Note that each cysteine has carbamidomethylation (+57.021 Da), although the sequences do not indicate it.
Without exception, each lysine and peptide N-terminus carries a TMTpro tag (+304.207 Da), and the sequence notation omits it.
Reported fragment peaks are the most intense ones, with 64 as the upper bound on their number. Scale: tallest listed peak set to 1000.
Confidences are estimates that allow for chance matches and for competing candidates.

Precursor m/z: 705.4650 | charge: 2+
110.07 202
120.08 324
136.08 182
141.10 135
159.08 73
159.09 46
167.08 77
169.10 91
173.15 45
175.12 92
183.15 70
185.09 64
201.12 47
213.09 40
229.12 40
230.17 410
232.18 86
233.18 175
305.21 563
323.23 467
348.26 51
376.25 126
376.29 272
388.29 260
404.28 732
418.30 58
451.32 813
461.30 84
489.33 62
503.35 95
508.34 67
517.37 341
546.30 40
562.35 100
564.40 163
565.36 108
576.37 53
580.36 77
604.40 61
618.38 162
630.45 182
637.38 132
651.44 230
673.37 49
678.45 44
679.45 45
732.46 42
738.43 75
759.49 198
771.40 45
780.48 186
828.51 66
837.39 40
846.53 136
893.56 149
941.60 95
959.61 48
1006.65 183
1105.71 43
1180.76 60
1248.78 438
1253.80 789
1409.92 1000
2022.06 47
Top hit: VIIESIK, confident, 99%
PTMs: only the fixed ones
Calculated mass: 1408.9150 Da
Precursor error: +0.3 ppm
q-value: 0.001
Taxon: Python bivittatus
Neutral mass: 1408.915 Da
Assignments: 305.21 is cleaved tag; 376.29 is a1; 404.28 is b1; 451.32 is y1; 517.37 is b2; 564.40 is y2; 630.45 is b3; 651.44 is y3; 759.49 is b4; 780.48 is y4; 828.51 is b5-H2O; 846.53 is b5; 893.56 is y5; 941.60 is b6-H2O; 959.61 is b6; 1006.65 is y6; 1409.92 is prec

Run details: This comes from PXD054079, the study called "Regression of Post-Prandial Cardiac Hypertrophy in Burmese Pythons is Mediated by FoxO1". Sample from Python bivittatus. The sample: material: heart ventricle tissue; mixed: pooled feeding timepoints (TMT multiplex). The digestion used trypsin. Instrument of acquisition: Q Exactive HF-X. Fragment m/z values are singly charged equivalents where a charge could be assigned, and as recorded otherwise.